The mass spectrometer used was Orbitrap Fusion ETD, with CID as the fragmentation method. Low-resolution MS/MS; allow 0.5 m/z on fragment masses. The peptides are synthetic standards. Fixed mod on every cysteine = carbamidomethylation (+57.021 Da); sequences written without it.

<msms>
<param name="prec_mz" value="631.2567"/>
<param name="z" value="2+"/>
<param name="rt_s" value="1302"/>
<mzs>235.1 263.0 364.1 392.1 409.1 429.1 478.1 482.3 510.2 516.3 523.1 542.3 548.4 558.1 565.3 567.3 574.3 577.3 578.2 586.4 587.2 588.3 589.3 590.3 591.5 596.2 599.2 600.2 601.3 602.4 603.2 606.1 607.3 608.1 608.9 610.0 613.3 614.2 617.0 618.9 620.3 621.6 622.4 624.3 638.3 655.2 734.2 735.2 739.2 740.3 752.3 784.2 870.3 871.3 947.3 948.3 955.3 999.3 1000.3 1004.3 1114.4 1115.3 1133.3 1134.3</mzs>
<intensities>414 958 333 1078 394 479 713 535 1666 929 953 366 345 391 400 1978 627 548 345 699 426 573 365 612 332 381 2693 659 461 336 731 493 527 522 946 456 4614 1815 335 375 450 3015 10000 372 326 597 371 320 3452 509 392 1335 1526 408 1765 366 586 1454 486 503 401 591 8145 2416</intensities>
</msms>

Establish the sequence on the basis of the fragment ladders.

The precursor ion at m/z 631.2567 carries charge 2+, so its neutral mass is 1260.499 Da.

y series, C-terminal residue first, counted from water plus a proton (19.018):
y ion 409.1: +390.1 = an unresolved gap
y ion 510.2: +101.1 = T
y ion 638.3: +128.1 = K/Q
y ion 739.2: +100.9 = T
y ion 870.3: +131.1 = M
y ion 999.3: +129.0 = E
y ion 1114.4: +115.1 = D
What remains between the final y ion and the whole peptide (MH+)? 147.1 = F

Reading the b ions from the N-terminus, with a proton (1.007) as the start:
b2 263.0: +262.0 = possibly D + F, or D + M(+15.99), or M + M, or V + Y (order not shown)
b3 392.1: +129.1 = E
b4 523.1: +131.0 = M
b6 752.3: +229.2 = possibly D + N, or K/Q + T (order not shown)
b8 1000.3: +248.0 = possibly F + T, or M(+15.99) + T (order not shown)
b9 1115.3: +115.0 = D
From the end of the b ladder to the whole peptide (MH+, less water): 128.2 = K/Q

From b 1000.3, y 409.1 and the neutral mass: 146.9 = a mass that would fit F, or M(+15.99)

Partial sequence: FDEMT(K/Q)T{146.9}D(K/Q).

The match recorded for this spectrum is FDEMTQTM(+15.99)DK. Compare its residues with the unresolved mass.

Gap 146.9 -> M(+15.99) (147.035)
Whole peptide: calculated 1260.500 Da, measured 1260.499.

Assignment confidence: 99%
Fragment assignments: a2 = 235.1 | b2 = 263.0 | a3 = 364.1 | b3 = 392.1 | y3 = 409.1 | y4 = 510.2 | b4 = 523.1 | a5 = 596.2 | b5-H2O = 606.1 | y5-H2O = 620.3 | prec-H2O++ = 622.4 | y5 = 638.3 | b6-H2O = 734.2 | y6 = 739.2 | y6 isotope = 740.3 | b6 = 752.3 | y7 = 870.3 | y7 isotope = 871.3 | y8 = 999.3 | b8 = 1000.3 | y9 = 1114.4 | b9 = 1115.3